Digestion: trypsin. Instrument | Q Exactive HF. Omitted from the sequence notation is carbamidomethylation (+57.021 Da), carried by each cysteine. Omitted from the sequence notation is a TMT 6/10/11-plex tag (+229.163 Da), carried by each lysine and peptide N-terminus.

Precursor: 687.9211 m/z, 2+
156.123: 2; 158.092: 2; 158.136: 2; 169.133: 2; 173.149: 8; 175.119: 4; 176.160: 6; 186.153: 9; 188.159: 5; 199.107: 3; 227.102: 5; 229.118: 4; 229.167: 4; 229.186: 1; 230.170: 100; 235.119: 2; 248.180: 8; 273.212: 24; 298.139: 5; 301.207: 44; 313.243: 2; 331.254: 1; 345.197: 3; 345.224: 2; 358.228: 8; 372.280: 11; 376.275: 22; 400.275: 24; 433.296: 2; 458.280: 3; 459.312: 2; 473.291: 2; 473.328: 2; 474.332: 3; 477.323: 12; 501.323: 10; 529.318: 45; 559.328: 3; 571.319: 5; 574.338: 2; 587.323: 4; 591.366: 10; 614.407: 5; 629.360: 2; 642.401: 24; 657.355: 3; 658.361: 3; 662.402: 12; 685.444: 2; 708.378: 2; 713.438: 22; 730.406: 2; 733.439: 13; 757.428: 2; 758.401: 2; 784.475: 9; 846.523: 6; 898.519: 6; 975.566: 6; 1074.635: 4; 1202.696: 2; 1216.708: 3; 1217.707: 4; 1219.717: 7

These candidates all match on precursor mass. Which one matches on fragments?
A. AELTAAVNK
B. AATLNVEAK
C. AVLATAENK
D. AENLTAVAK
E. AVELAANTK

Candidate E. How many b and y ions match? 4 for A, 4 for B, 6 for C, 4 for D and 15 for E.

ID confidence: high
Fragment matches: y1 at 376.275, y2 at 477.323, y3 at 591.366, y4 at 662.402, y5 at 733.439, y6 at 846.523, y7 at 975.566, y8 at 1074.635, b1 at 301.207, b2 at 400.275, b3 at 529.318, b4 at 642.401, b5 at 713.438, b6 at 784.475, b7 at 898.519, y2-H2O at 459.312, y3-NH3 at 574.338, a1 at 273.212, a2 at 372.280, a3 at 501.323, a4 at 614.407, a5 at 685.444, int(VE) at 229.118, intact tag at 230.170